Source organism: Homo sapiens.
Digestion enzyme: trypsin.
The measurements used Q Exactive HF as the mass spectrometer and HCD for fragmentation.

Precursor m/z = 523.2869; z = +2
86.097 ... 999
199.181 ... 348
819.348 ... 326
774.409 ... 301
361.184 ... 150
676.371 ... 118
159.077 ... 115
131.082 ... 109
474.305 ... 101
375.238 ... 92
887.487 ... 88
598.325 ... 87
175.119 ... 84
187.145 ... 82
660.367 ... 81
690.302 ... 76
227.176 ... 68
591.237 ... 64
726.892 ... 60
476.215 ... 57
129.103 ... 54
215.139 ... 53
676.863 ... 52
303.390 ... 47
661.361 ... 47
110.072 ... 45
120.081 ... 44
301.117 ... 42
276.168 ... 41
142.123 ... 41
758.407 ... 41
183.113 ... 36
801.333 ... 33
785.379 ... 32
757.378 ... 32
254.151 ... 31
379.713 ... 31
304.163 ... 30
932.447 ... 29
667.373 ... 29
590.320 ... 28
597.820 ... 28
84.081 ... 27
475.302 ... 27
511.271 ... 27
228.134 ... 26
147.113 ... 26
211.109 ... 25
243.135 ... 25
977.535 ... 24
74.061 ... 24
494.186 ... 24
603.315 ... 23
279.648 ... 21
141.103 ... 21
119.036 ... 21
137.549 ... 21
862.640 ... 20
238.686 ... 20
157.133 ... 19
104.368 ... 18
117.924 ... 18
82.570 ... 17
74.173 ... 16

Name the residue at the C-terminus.
R (arginine).

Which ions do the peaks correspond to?
86.097: imm L/I, 774.409: y6, 159.077: b2, 131.082: a2, 474.305: y4, 375.238: y3, 887.487: y7, 175.119: y1, 660.367: y5, 301.117: internal NE(cam), 276.168: y2, 757.378: y6-NH3, 254.151: b3-H2O, 228.134: internal IN, 74.061: imm T

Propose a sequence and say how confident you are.
- SAINE(cam)VVTR	good, 90%

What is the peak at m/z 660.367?
You are looking at y5 at m/z 660.367, which corresponds to the last 5 residues (EVVTR), charge 1+.